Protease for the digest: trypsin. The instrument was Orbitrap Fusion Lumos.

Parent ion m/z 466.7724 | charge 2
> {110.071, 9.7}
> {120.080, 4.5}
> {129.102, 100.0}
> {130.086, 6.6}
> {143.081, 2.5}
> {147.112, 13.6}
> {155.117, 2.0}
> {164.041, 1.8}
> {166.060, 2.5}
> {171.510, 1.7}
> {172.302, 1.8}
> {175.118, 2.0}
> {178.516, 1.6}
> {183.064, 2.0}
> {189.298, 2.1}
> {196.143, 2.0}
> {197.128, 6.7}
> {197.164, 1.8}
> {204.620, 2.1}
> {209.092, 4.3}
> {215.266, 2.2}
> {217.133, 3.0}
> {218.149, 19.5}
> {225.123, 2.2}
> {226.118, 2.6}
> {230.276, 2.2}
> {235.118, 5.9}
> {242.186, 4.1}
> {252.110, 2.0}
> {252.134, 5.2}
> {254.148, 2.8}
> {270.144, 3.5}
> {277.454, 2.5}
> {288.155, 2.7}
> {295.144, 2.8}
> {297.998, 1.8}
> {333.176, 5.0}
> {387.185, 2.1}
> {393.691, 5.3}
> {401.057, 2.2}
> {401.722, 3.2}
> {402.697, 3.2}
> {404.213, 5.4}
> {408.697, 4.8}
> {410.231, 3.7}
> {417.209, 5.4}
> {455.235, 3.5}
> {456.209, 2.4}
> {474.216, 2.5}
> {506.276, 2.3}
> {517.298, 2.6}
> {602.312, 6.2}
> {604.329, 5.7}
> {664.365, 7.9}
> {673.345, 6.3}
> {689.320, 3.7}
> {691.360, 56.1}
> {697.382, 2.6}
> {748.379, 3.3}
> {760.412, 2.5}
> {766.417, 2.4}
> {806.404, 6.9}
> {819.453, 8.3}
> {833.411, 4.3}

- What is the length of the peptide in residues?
  It contains 9 residues.

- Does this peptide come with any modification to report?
  No, none.

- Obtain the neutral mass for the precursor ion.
  Take the m/z, subtract 1.00728, multiply what remains by 2, and you get 931.530 Da.

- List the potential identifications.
  IKSSLADAK
Probability: 99%

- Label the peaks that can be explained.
  y1 (147.112), y2 (218.149), y3 (333.176), y4 (404.213), y5 (517.298), y6 (604.329), y7 (691.360), y8 (819.453), y8²⁺ (410.231), b2 (242.186), y1-H2O (129.102), y1-NH3 (130.086), y4-NH3 (387.185), y7-H2O (673.345), y8-NH3²⁺ (401.722), b7-H2O (697.382), int(SSL-H2O) (270.144), int(SSL) (288.155)

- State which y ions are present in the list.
  y1, y2, y3, y4, y5, y6, y7 and y8.

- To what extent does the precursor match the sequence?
  m/z calculated: 466.7742. Resulting error: -3.9 ppm.